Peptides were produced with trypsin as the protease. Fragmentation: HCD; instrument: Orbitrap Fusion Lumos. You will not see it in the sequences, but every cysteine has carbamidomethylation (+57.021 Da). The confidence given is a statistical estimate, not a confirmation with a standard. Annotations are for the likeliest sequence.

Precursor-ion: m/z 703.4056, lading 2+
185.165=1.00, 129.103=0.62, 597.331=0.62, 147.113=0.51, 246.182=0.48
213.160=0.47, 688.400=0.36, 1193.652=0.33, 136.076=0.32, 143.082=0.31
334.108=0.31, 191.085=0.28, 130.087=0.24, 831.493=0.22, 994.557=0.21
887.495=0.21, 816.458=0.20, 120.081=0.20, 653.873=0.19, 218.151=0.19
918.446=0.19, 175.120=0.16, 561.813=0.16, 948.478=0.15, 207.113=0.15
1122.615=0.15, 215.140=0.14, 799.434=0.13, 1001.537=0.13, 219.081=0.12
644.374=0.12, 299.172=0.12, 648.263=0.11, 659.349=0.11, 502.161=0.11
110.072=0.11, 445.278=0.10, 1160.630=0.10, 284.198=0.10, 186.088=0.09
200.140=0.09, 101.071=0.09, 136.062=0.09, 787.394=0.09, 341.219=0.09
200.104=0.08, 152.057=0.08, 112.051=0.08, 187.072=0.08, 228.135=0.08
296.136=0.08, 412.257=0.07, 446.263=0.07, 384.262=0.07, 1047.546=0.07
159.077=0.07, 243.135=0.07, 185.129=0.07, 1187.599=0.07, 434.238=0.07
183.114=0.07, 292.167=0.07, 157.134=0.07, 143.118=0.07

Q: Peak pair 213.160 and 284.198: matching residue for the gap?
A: With a residue mass of 71.037, alanine (A) matches the gap of 71.038.

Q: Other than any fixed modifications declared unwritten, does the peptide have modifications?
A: The answer is no.

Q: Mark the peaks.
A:
- 147.113: y1
- 246.182: y2
- 446.263: y4
- 831.493: y8
- 994.557: y9
- 1122.615: y11
- 561.813: y11(2+)
- 1193.652: y12
- 597.331: y12(2+)
- 653.873: y13(2+)
- 213.160: b2
- 284.198: b3
- 341.219: b4
- 412.257: b5
- 1160.630: b12
- 129.103: y1-H2O
- 130.087: y1-NH3
- 185.165: a2
- 384.262: a5
- 157.134: int. IA-CO
- 159.077: int. GT
- 185.129: int. IA
- 200.104: int. AGA
- 292.167: int. YK
- 136.076: imm(Y)

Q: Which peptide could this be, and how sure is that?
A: VIAGAYKGTVAEVK
Confidence: 0.99
Competing matches: none
Probable co-eluting peptide: SMDANAQGSVNIAK (2+), giving y2 218.151, b2 219.081, b3 334.108, y4 445.278, y7 688.400, y8 816.458, y9 887.495, y10 1001.537, y12 1187.599